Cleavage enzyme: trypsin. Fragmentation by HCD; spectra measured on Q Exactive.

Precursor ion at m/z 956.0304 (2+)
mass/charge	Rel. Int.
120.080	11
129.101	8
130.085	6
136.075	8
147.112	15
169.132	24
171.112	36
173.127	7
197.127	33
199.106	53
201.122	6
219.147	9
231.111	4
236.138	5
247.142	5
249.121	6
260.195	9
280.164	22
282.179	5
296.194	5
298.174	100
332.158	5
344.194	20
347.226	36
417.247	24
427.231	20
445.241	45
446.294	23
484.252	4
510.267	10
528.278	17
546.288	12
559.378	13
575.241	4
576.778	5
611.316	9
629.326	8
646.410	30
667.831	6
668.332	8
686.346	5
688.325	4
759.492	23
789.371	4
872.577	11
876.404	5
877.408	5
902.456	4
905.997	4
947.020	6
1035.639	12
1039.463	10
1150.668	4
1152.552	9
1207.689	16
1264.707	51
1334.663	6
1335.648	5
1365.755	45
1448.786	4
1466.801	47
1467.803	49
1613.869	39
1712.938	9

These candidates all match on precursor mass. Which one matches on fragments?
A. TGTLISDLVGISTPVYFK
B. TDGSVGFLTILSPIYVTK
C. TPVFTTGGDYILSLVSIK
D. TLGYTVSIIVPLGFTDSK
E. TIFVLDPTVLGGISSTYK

C, which is TPVFTTGGDYILSLVSIK.

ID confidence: 0.99
Identified fragments:
y_1: 147.112
y_2: 260.195
y_3: 347.226
y_4: 446.294
y_5: 559.378
y_6: 646.410
y_7: 759.492
y_8: 872.577
y_9: 1035.639
y_10: 1150.668
y_11: 1207.689
y_12: 1264.707
y_13: 1365.755
y_14: 1466.801
y_15: 1613.869
y_16: 1712.938
b_2: 199.106
b_3: 298.174
b_4: 445.241
b_5: 546.288
b_9: 876.404
b_10: 1039.463
b_11: 1152.552
y_1-H2O: 129.101
y_1-NH3: 130.085
y_14-H2O: 1448.786
b_3-H2O: 280.164
b_4-H2O: 427.231
b_5-H2O: 528.278
b_6-H2O: 629.326
b_7-H2O: 686.346
b_13-H2O: 1334.663
a_2: 171.112
a_4: 417.247
p-H2O 2+: 947.020
internal PV-CO: 169.132
internal LS-CO: 173.127
internal PV: 197.127
internal LS: 201.122
internal VF-CO: 219.147
internal FT-H2O: 231.111
internal VF: 247.142
internal FT: 249.121
internal PVF: 344.194
imm(F): 120.080
imm(Y): 136.075
b_9 13C: 877.408
y_14 13C: 1467.803